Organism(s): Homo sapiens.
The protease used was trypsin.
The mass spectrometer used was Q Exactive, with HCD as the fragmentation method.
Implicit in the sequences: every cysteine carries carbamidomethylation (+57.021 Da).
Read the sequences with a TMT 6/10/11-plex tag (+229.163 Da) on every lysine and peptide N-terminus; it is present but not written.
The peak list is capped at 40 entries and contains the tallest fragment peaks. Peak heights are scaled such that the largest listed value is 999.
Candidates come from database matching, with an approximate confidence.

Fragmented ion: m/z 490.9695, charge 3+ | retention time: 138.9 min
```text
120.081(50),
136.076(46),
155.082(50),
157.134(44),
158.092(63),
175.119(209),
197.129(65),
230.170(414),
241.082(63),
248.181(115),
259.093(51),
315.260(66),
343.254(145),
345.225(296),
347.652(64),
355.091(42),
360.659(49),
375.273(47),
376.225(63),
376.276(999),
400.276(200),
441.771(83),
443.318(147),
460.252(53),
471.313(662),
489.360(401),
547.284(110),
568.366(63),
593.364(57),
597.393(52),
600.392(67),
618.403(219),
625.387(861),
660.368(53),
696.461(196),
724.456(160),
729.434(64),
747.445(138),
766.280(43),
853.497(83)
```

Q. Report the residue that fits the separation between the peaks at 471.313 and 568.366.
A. The difference is 97.053, which corresponds to proline (P), residue mass 97.053.

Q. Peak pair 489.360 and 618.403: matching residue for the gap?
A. Peak-to-peak difference 129.043; matches glutamate (E), residue mass 129.043.

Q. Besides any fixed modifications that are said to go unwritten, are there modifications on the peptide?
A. Nope.

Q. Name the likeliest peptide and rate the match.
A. IGAPGVEEIK
Estimated confidence: confident, 99%
Runners-up: none found

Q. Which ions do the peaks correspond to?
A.
155.082: int PG
230.170: tag ion
241.082: int EE-H2O
259.093: int EE
315.260: a1
343.254: b1
376.276: y1
400.276: b2
443.318: a3
471.313: b3
489.360: y2
568.366: b4
597.393: a5
600.392: y3-H2O
618.403: y3
625.387: b5
696.461: a6
724.456: b6
729.434: y4-H2O
747.445: y4
853.497: b7

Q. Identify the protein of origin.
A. Serine/threonine-protein kinase 38 (STK38, Q15208), residues 368 to 377.

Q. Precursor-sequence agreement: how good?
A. Calc. m/z 490.9693, error +0.5 ppm.

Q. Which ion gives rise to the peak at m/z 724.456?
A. m/z 724.456: b6, the first 6 residues (IGAPGV), charge 1+.